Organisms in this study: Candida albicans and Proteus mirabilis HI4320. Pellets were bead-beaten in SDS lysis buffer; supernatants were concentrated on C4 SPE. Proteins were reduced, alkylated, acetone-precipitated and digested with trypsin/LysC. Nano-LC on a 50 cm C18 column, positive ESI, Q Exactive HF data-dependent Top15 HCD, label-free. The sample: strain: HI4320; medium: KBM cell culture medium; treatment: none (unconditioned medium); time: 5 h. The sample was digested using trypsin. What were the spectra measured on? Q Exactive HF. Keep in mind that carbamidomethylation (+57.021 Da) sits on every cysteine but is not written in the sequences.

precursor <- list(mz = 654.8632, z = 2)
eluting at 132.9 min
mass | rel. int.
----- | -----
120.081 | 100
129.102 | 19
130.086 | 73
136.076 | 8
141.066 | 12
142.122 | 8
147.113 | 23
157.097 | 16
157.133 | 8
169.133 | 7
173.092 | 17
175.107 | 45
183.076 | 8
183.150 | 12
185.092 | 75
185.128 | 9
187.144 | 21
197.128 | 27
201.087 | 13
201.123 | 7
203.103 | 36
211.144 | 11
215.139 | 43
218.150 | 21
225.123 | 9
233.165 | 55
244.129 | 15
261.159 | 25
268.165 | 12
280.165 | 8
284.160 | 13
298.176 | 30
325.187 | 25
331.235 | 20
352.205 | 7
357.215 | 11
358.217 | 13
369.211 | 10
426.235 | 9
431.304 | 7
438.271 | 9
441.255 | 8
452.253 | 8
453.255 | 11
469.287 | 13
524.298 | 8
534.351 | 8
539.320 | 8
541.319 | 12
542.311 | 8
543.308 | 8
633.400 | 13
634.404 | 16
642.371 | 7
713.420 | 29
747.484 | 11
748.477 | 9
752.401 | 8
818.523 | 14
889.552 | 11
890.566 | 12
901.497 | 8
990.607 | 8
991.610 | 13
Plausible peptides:
#1 LFFSTPLNIEK, probability 90%
Calculated mass: 1307.7125 Da; Precursor error: -0.5 ppm; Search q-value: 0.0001; Protein match: Lipoprotein releasing system, transmembrane protein (lolC, B4EVF2); Taxon: Proteus mirabilis; Residues the ladder does not order: L1-F2, S4-T5, P6-E10
Fragment annotation: y1 +K = 147.113 | y6 = 713.420 | y6(2+) = 357.215 | y8 +ST = 901.497 | b2 +LF = 261.159 | y1-18 = 129.102 | y1-17 = 130.086 | a2 = 233.165 | int(PLN) = 325.187 | int(TPLN) = 426.235 | int(PLNI) = 438.271 | immonium F = 120.081